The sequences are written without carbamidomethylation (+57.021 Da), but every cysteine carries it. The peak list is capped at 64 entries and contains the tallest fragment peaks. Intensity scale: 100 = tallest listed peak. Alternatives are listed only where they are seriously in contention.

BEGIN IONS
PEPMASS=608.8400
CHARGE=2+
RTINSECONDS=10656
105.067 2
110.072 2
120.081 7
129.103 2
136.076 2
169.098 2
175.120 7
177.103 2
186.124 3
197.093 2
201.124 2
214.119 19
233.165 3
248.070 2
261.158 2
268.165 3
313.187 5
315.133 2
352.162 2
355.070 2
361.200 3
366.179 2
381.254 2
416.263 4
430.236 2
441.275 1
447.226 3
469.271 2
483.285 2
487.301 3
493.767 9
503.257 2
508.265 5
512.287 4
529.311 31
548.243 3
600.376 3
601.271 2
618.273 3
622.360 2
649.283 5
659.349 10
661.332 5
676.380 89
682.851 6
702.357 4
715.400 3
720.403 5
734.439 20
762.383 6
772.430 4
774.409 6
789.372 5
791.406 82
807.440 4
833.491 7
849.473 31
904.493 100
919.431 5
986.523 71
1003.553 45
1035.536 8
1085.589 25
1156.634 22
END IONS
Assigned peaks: 175.120 (y1), 529.311 (y5), 676.380 (y6), 791.406 (y7), 904.493 (y8), 1003.553 (y9), 214.119 (b2), 313.187 (b3), 512.287 (y5-17), 659.349 (y6-17), 493.767 (y9-17^2), 197.093 (b2-17), 186.124 (a2), 201.124 (int(LS)), 268.165 (int(PGL)), 120.081 (Imm-F)
Candidate peptides:
1) VNVLDFPGLSR, 0.99
Monoisotopic mass: 1215.6612 Da
Precursor error: +3.5 ppm
Matched intensity: 57%
Protein match: Myosin F (BN1205_029490, B9QML2)
Residues: 1322-1332
Neutral mass: 1215.665 Da
Probably co-isolated: SCSSSCAVHDLIFWR [z=3] - 248.070 (b2), 361.200 (y2), 508.265 (y3), 734.439 (y5), 986.523 (y7), 1085.589 (y8), 1156.634 (y9)

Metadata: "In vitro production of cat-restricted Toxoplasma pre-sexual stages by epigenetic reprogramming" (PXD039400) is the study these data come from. The study covers Homo sapiens and Toxoplasma gondii RH. Conditions of this sample: strain: RH AP2XII-1 mAID / AP2XI-2 mAID; material: infected human foreskin fibroblast cells; genotype: AP2XII-1 and AP2XI-2 conditional double knockdown (auxin-inducible degron); treatment: indole-3-acetic acid (AP2 depletion); time: 48 h; medium: DMEM with 10% fetal bovine serum. Digestion was done with trypsin. Instrument for these spectra: Q Exactive HF.